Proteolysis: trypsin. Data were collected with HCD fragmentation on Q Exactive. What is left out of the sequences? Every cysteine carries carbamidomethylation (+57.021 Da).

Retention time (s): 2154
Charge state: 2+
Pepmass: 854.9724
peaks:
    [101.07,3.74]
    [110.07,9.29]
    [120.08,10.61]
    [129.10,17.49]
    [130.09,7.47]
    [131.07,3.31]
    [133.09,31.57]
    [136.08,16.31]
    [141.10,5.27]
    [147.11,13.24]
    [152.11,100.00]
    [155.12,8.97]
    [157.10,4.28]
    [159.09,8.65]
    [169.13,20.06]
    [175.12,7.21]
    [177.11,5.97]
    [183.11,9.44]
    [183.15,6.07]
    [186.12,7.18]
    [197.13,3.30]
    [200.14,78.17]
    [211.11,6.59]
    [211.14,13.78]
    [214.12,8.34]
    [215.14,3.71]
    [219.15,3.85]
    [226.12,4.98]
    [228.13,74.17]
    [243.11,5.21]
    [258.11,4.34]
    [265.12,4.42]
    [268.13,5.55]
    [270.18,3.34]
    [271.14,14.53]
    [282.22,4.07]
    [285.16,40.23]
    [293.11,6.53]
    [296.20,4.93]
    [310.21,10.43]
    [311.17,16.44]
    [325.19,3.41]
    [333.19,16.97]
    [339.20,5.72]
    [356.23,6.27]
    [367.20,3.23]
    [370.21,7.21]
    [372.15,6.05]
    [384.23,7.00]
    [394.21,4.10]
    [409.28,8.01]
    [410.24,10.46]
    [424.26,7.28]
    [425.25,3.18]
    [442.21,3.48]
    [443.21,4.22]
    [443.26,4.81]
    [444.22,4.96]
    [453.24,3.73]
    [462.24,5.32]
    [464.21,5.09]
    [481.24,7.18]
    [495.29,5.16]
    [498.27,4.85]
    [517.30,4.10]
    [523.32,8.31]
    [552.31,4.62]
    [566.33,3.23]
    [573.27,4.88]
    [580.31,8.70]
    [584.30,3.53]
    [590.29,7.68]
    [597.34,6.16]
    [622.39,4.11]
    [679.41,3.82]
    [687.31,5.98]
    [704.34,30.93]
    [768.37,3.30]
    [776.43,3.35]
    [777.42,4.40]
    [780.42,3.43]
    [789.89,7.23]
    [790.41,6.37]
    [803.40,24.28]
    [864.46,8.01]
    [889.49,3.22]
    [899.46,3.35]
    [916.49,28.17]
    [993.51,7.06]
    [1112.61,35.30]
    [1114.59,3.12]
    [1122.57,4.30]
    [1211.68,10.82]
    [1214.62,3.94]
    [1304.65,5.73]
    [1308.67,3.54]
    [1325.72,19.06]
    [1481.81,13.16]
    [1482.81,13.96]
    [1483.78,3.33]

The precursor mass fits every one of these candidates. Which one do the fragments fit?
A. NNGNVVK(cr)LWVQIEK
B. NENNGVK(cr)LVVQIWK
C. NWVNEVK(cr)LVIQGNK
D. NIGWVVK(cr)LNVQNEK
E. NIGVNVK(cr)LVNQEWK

Select E (NIGVNVK(cr)LVNQEWK).

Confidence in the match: 99%
Peak assignments: 200.14 is a2, 228.13 is b2, 285.16 is b3, 1112.61 is y8, 704.34 is y5, 916.49 is y7, 803.40 is y6, 1325.72 is y10, 129.10 is y1-18, 333.19 is y2, 271.14 is internal GVN, 1482.81 is y12 isotope, 147.11 is y1, 1481.81 is y12, 1211.68 is y9, 410.24 is internal NVK(cr), 310.21 is internal K(cr)L, 580.31 is b6-17, 159.09 is imm W, 214.12 is internal VN, 523.32 is internal NVK(cr)L, 409.28 is internal VK(cr)L, 590.29 is y4, 130.09 is y1-17, 370.21 is internal GVNV, 186.12 is internal VN-28, 481.24 is b5-17, 384.23 is b4, 211.11 is b2-17, 356.23 is a4, 597.34 is b6, 372.15 is internal NQE, 687.31 is y5-17, 268.13 is b3-17, 462.24 is y3, 243.11 is internal NQ, 296.20 is internal VK(cr), 573.27 is y4-17, 498.27 is b5, 258.11 is internal QE, 157.10 is internal GV, 282.22 is internal K(cr)L-28, 101.07 is imm Q, 899.46 is y7-17, 776.43 is b7-17, 270.18 is internal IGV, 367.20 is b4-17